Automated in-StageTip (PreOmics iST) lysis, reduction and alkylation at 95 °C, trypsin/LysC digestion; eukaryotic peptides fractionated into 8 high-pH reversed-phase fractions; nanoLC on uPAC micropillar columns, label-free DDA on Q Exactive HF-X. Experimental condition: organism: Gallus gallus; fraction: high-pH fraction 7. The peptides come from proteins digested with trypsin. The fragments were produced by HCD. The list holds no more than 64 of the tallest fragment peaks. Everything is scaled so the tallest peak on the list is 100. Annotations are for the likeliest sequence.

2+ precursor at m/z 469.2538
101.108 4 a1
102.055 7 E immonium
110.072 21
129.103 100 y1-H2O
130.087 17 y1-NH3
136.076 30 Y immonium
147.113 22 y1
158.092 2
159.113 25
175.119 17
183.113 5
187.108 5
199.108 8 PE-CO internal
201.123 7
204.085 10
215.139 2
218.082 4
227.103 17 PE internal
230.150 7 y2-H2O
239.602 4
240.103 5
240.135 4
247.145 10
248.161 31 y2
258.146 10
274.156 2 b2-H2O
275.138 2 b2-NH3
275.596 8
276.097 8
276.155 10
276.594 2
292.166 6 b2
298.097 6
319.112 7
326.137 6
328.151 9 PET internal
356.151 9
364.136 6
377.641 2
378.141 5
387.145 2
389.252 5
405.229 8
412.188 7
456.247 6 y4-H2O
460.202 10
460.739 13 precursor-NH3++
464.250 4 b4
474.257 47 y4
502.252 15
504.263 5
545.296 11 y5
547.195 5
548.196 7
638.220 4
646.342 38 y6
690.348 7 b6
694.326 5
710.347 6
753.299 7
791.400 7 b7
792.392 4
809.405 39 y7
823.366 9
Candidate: KYTAPETK (99%)
Modified residues: none | Calculated mass: 936.4916 Da | Explained intensity: 59% | Precursor neutral mass: 936.493 Da | Residues whose order the peaks leave open: P5-E6